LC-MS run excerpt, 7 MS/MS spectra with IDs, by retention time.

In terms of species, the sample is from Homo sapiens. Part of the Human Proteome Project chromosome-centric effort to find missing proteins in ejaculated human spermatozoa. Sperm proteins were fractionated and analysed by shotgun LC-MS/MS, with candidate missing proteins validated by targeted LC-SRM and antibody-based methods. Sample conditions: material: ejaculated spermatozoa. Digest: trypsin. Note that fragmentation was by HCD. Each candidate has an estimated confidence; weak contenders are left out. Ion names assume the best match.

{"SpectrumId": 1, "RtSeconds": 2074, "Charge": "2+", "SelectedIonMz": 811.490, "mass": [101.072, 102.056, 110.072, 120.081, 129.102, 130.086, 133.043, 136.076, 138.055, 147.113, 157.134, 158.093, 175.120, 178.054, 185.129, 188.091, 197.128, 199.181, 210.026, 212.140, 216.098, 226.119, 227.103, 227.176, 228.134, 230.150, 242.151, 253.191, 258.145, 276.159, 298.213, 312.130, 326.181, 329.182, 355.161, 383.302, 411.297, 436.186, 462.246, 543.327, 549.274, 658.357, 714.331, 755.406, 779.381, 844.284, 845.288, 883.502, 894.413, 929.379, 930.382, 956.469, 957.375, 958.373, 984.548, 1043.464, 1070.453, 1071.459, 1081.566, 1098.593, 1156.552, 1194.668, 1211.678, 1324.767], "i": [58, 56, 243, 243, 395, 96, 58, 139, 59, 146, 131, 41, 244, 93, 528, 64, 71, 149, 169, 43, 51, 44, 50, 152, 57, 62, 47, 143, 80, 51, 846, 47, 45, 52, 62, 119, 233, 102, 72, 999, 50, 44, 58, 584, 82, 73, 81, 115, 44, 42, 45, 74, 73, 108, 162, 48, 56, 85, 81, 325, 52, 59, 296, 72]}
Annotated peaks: 175.120 [y1] | 543.327 [y5] | 658.357 [y6] | 755.406 [y7] | 883.502 [y8] | 984.548 [y9] | 1098.593 [y10] | 1211.678 [y11] | 1324.767 [y12] | 185.129 [b2] | 298.213 [b3] | 411.297 [b4] | 158.093 [y1-NH3] | 1081.566 [y10-NH3] | 157.134 [a2] | 383.302 [a4] | 199.181 [internal LL-CO] | 212.140 [internal TK-H2O] | 216.098 [internal NT] | 227.176 [internal LL] | 228.134 [internal IN] | 230.150 [internal TK] | 329.182 [internal INT]
Peptide candidates:
1) ALLIINTKPDGPITR 90%

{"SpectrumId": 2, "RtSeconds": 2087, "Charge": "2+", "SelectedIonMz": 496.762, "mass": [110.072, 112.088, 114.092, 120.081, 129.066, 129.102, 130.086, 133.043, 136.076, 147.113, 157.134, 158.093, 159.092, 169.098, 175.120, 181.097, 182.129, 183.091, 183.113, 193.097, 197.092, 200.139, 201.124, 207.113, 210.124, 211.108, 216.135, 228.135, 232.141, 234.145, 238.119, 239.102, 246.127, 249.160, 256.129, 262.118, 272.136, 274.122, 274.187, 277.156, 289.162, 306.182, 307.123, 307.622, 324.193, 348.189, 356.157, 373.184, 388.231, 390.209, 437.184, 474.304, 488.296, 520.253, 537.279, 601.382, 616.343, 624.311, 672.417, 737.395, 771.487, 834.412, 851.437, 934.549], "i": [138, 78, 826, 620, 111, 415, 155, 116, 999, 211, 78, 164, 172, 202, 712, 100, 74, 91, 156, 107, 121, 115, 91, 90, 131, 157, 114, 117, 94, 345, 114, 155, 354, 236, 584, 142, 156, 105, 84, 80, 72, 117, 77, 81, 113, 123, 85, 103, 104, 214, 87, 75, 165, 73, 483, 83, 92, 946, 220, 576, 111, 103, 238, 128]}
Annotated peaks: 175.120 [y1] | 289.162 [y2] | 390.209 [y3] | 537.279 [y4] | 624.311 [y5] | 737.395 [y6] | 851.437 [y7] | 256.129 [b2] | 158.093 [y1-NH3] | 272.136 [y2-NH3] | 373.184 [y3-NH3] | 520.253 [y4-NH3] | 834.412 [y7-NH3] | 238.119 [b2-H2O] | 239.102 [b2-NH3] | 114.092 [a1] | 228.135 [a2] | 183.113 [internal LS-H2O] | 201.124 [internal LS] | 348.189 [internal LSF] | 112.088 [immonium R-NH3] | 120.081 [immonium F]
Peptide candidates:
1) (ac)-VNLSFTNR 99%

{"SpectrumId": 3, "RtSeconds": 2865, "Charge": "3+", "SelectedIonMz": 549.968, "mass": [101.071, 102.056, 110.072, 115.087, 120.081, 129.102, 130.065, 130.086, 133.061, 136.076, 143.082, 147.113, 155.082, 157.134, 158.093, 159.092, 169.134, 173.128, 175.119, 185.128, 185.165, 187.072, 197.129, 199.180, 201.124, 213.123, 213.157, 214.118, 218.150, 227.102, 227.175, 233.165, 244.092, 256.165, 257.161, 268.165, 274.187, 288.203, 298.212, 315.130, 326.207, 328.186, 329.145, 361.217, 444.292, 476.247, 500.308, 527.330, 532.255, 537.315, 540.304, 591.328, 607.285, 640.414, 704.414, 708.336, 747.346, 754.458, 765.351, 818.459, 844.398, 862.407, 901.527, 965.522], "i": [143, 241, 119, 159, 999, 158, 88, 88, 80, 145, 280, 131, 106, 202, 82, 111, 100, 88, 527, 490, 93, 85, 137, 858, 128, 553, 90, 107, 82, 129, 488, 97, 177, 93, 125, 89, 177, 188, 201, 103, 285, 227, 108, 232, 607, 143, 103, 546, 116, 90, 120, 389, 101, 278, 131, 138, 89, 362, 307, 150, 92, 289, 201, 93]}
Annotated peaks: 175.119 [y1] | 274.187 [y2] | 444.292 [y4] | 591.328 [y5] | 704.414 [y6] | 818.459 [y7] | 965.522 [y8] | 227.175 [b2] | 298.212 [b3] | 158.093 [y1-NH3] | 257.161 [y2-NH3] | 527.330 [y5-CH4SO] | 640.414 [y6-CH4SO] | 754.458 [y7-CH4SO] | 901.527 [y8-CH4SO] | 199.180 [a2] | 214.118 [internal AAA] | 256.165 [internal LAA] | 315.130 [internal ADQ] | 329.145 [internal AAAD] | 101.071 [immonium Q] | 120.081 [immonium F]
Peptide candidates:
1) LLAAADQFNIM(ox)GIVR 99%

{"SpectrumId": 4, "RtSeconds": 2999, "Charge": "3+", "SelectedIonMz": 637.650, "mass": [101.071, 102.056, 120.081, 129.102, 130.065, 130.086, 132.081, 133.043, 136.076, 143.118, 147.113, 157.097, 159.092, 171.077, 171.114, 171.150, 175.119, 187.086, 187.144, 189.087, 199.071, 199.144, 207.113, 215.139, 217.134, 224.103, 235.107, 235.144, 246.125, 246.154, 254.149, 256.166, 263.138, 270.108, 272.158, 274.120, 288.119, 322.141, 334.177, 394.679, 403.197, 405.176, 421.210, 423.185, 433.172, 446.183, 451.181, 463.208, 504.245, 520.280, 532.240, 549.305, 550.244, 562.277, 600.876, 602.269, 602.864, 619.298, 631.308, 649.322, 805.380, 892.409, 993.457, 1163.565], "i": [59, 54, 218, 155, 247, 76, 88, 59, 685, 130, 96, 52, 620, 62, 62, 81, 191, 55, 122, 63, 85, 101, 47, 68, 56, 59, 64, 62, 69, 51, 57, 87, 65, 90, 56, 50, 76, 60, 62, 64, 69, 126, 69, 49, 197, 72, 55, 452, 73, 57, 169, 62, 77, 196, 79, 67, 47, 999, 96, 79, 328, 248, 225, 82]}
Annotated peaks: 175.119 [y1] | 246.154 [y2] | 463.208 [y4] | 562.277 [y5] | 619.298 [y6] | 805.380 [y7] | 403.197 [y7^2+] | 892.409 [y8] | 993.457 [y9] | 1163.565 [y11] | 288.119 [b3] | 451.181 [b4] | 550.244 [b5] | 649.322 [b6] | 446.183 [y4-NH3] | 602.269 [y6-NH3] | 394.679 [y7-NH3^2+] | 199.071 [b2-H2O] | 270.108 [b3-H2O] | 433.172 [b4-H2O] | 532.240 [b5-H2O] | 631.308 [b6-H2O] | 102.056 [a1] | 189.087 [a2] | 423.185 [a4] | 129.102 [internal VG-CO] | 143.118 [internal GI-CO] | 157.097 [internal VG] | 171.114 [internal GI] | 171.150 [internal VV-CO] | 187.144 [internal IT-CO] | 199.144 [internal VV] | 207.113 [internal AY-CO] | 215.139 [internal IT] | 235.107 [internal AY] | 235.144 [internal YV-CO] | 246.125 [internal SW-CO] | 254.149 [internal GIT-H2O] | 256.166 [internal VVG] | 263.138 [internal YV] | 272.158 [internal GIT] | 274.120 [internal SW] | 322.141 [internal SAY] | 334.177 [internal AYV] | 421.210 [internal SAYV] | 133.043 [immonium C(cam)] | 136.076 [immonium Y] | 159.092 [immonium W]
Peptide candidates:
1) ESAYVVVGITSWGVGC(cam)AR 99%

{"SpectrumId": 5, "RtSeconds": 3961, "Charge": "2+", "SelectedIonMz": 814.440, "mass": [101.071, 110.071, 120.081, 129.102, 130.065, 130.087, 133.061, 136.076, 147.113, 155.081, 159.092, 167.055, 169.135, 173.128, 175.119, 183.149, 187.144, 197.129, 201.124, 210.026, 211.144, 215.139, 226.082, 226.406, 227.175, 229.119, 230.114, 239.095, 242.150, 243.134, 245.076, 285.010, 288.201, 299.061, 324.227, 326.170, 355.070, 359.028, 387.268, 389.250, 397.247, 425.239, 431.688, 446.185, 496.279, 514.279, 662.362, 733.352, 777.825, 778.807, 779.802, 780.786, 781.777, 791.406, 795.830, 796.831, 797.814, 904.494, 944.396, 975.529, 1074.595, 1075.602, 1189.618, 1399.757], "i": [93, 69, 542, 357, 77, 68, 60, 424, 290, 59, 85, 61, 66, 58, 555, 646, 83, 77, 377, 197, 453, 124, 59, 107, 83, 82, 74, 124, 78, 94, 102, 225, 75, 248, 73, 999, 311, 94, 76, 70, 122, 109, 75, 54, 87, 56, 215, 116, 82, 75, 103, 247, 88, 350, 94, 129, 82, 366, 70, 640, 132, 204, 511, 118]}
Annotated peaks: 175.119 [y1] | 288.201 [y2] | 389.250 [y3] | 662.362 [y5] | 791.406 [y6] | 904.494 [y7] | 975.529 [y8] | 1074.595 [y9] | 1189.618 [y10] | 1399.757 [y12] | 229.119 [b2] | 326.170 [b3] | 201.124 [a2] | 324.227 [internal LPL] | 425.239 [internal PLDV] | 496.279 [internal PLDVA]
Peptide candidates:
1) N(deam)LPLDVAIEC(cam)LTLR 99%

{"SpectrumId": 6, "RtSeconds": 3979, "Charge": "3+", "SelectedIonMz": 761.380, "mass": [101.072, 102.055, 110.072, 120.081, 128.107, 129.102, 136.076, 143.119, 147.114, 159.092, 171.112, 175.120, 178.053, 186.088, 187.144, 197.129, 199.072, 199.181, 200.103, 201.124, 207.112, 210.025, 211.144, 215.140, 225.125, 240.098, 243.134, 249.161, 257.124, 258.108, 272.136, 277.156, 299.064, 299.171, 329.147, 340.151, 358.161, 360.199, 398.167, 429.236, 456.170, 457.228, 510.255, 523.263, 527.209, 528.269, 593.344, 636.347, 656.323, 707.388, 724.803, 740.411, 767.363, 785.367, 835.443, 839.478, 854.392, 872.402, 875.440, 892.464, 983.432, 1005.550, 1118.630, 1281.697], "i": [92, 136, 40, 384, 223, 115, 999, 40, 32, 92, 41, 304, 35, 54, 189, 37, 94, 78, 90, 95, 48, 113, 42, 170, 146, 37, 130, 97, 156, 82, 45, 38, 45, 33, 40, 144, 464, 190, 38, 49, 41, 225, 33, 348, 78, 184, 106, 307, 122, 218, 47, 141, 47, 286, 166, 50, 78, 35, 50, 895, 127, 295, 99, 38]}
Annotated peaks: 175.120 [y1] | 360.199 [y3] | 523.263 [y4] | 636.347 [y5] | 707.388 [y6] | 835.443 [y7] | 892.464 [y8] | 1005.550 [y9] | 1118.630 [y10] | 1281.697 [y11] | 243.134 [b2] | 358.161 [b3] | 457.228 [b4] | 528.269 [b5] | 656.323 [b6] | 785.367 [b7] | 872.402 [b8] | 272.136 [y2-NH3] | 875.440 [y8-NH3] | 225.125 [b2-H2O] | 340.151 [b3-H2O] | 510.255 [b5-H2O] | 767.363 [b7-H2O] | 854.392 [b8-H2O] | 983.432 [b9-H2O] | 128.107 [a1] | 215.140 [a2] | 429.236 [a4] | 143.119 [internal VA-CO] | 171.112 [internal VA] | 186.088 [internal GQ] | 200.103 [internal AQ] | 240.098 [internal QE-H2O] | 249.161 [internal YL-CO] | 257.124 [internal GQA] | 258.108 [internal QE] | 277.156 [internal YL] | 299.171 [internal VAQ] | 329.147 [internal AQE] | 101.072 [immonium Q] | 102.055 [immonium E] | 136.076 [immonium Y]
Peptide candidates:
1) (ac)-LSDVAQESEYLIGQALYANR 99%

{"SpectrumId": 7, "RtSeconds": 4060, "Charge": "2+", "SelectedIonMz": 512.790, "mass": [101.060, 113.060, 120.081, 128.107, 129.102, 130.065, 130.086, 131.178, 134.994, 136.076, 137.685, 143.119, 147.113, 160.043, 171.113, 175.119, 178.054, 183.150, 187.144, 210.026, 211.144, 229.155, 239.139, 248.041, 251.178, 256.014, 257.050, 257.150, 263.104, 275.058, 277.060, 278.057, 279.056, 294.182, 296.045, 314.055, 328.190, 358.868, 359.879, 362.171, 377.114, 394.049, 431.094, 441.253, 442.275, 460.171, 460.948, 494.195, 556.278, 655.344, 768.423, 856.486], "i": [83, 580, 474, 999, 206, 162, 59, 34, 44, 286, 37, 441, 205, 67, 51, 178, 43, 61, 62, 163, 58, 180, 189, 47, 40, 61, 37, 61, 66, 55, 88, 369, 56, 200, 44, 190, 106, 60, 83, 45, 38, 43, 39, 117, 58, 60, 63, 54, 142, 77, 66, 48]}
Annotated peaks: 147.113 [y1] | 294.182 [y2] | 441.253 [y3] | 556.278 [y4] | 655.344 [y5] | 768.423 [y6] | 257.150 [b2] | 129.102 [y1-H2O] | 130.086 [y1-NH3] | 239.139 [b2-H2O] | 128.107 [a1] | 229.155 [a2] | 362.171 [internal VDF] | 120.081 [immonium F]
Peptide candidates:
1) (ac)-ITIVDFFK 99%